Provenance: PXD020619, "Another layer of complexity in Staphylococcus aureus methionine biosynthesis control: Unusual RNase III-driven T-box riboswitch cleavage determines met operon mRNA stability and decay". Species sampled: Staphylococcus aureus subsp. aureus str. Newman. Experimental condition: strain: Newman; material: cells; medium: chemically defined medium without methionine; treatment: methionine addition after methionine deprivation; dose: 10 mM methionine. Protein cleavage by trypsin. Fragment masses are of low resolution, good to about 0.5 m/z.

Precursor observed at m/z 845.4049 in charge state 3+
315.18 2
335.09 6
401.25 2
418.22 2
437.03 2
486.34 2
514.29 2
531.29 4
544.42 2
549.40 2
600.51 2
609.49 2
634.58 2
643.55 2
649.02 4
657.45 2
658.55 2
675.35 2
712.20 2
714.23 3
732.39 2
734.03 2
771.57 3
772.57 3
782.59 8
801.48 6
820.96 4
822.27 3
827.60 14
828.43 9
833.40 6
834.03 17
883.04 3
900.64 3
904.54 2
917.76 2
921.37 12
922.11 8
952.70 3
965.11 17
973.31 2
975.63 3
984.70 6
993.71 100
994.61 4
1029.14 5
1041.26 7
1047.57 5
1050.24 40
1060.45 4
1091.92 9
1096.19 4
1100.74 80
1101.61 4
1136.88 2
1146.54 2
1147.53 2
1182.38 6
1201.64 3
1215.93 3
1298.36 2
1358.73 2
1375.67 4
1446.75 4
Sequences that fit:
- NGYTLGSPITMVVTNDDFTHWR(+10) 90%
PTMs: a heavy SILAC label on R22; Chemical formula: C106[13C]6H166N26[15N]4O35S; Monoisotopic mass: 2533.1935 Da; Precursor mass error: -0.3 ppm; Intensity explained: 59%; Bonds covered: 6 of 21; From protein: Chorismate synthase (aroC, A6QH17); Protein positions: 64-85; Observed mass: 2533.193 Da
Fragment assignments: 921.37: y15(2+); 965.11: y16(2+); 993.71: y17(2+); 1050.24: y18(2+); 1100.74: y19(2+); 1182.38: y20(2+); 335.09: b3; 549.40: b5; 418.22: b4-H2O; 531.29: b5-H2O; 1091.92: y19-H2O(2+) or y19-NH3(2+)